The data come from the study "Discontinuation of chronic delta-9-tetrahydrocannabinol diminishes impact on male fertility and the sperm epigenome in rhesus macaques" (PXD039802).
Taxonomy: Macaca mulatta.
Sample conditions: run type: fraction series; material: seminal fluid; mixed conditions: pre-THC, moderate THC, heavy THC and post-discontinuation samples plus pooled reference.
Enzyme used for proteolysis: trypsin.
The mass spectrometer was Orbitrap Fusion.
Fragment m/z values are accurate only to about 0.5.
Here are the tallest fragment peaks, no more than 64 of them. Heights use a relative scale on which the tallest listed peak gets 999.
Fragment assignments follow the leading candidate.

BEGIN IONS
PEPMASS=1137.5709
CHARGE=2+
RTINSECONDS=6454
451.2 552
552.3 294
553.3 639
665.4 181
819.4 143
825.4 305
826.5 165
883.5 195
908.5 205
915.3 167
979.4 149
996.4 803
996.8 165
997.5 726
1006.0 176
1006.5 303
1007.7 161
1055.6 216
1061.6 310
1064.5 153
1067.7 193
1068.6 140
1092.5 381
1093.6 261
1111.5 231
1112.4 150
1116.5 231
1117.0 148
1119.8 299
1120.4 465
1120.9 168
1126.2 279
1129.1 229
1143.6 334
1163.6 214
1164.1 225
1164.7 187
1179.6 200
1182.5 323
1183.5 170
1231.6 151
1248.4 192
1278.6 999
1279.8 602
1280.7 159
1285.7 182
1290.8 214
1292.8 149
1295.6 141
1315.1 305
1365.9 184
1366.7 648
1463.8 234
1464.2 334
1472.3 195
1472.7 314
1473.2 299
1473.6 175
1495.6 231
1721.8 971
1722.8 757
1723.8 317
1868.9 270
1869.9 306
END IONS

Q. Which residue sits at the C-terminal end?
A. R (arginine).

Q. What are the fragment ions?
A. 553.3 [b(2)], 883.5 [y(7)], 908.5 [b(5)], 979.4 [b(6) or y(8)-17], 996.4 [y(8)], 1064.5 [a(7)], 1092.5 [b(7)], 1093.6 [b(7) iso1], 1111.5 [y(9)], 1112.4 [y(9) iso1], 1163.6 [b(8)], 1182.5 [y(10)], 1183.5 [y(10) iso1], 1278.6 [b(9)], 1279.8 [b(9) iso1], 1295.6 [y(11)], 1366.7 [y(12)], 1495.6 [y(13)], 1721.8 [y(15)], 1722.8 [y(15) iso1], 1868.9 [y(16)], 1869.9 [y(16) iso1]

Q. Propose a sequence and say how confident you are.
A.
  (tmtpro)-TFPEEAIADLSVNMYNR (almost certain, 99%)

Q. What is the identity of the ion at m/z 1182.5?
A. The peak at m/z 1182.5 is y(10): the last 10 residues (ADLSVNMYNR), charge 1+.

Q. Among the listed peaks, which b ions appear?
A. b2, b5, b7, b8 and b9.